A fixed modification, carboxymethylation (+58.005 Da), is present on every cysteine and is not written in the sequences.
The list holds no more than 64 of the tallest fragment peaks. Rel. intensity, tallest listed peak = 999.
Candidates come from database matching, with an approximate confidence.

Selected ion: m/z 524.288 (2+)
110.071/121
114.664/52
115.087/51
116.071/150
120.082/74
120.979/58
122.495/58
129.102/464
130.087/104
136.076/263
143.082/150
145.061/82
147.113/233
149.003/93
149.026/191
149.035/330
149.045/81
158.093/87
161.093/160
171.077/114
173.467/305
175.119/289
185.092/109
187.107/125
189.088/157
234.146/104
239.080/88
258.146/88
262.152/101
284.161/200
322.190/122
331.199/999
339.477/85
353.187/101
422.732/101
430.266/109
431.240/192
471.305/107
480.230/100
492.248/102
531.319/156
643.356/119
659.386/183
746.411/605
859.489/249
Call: STLSQTVPSK
Assignment confidence: 99%
PTMs: none
Formula: C44H78N12O17
Theoretical neutral mass: 1046.5608 Da
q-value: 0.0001
Taxon: Homo sapiens
Neutral mass: 1046.561 Da
Order not shown by the fragments: S1-T2
Marked peaks: y1 = 147.113, y2 = 234.146, y3 = 331.199, y4 = 430.266, y5 = 531.319, y6 = 659.386, y7 = 746.411, y8 = 859.489, b2 = 189.088, y1-H2O = 129.102, y1-NH3 = 130.087, b2-H2O = 171.077, b3-H2O = 284.161, a2 = 161.093, PS internal = 185.092

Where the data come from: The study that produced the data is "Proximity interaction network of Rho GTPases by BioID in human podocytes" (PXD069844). Sample origin: Homo sapiens. Experimental condition: material: immortalized podocytes, streptavidin pulldown; treatment: BioID bait Cdc42; genotype: wild type. Proteins were subjected to digestion with trypsin. Source instrument: Orbitrap Fusion.